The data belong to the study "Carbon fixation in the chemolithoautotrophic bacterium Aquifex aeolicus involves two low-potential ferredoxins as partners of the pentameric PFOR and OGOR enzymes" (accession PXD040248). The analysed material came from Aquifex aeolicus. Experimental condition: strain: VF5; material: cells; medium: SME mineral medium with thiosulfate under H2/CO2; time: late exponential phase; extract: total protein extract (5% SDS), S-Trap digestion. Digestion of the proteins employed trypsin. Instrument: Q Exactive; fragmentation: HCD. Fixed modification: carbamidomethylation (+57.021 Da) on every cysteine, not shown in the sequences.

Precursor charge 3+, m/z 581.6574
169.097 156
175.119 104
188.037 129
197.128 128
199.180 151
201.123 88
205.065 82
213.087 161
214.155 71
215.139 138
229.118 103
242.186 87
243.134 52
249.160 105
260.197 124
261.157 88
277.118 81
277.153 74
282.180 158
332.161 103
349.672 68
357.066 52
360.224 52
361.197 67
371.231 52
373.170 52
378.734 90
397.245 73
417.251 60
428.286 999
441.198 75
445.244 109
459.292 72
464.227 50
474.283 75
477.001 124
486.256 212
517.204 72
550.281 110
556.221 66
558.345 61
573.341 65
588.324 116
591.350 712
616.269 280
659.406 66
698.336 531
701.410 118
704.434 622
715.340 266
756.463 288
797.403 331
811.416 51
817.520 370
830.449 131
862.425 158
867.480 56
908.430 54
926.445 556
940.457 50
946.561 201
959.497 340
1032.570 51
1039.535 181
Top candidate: LKEDPDVEIIYPAIK, 99%
Modifications: none; Theoretical neutral mass: 1741.9502 Da; Precursor mass error: +0.1 ppm; Explained intensity: 62%; Cleavages seen: 10 of 14; Residues whose order the peaks leave open: L1-K2, P5-D6, P12-A13, I14-K15
Annotated peaks: 428.286 [y4] | 591.350 [y5] | 704.434 [y6] | 926.445 [b8] | 698.336 [b6] | 817.520 [y7] | 797.403 [b7] | 486.256 [b4] | 946.561 [y8] | 1039.535 [b9] | 213.087 [DP internal] | 282.180 [PAI internal] | 169.097 [PA internal] | 215.139 [EI-CO internal] | 260.197 [y2] | 445.244 [IYPA internal] | 249.160 [IY-CO internal] | 332.161 [YPA internal] | 229.118 [VE internal] | 201.123 [VE-CO internal] | 242.186 [b2] | 441.198 [PDVE internal] | 277.153 [IY internal] | 349.672 [b6(2+)] | 908.430 [b8-H2O] | 243.134 [EI internal] | 373.170 [KED internal] | 371.231 [b3]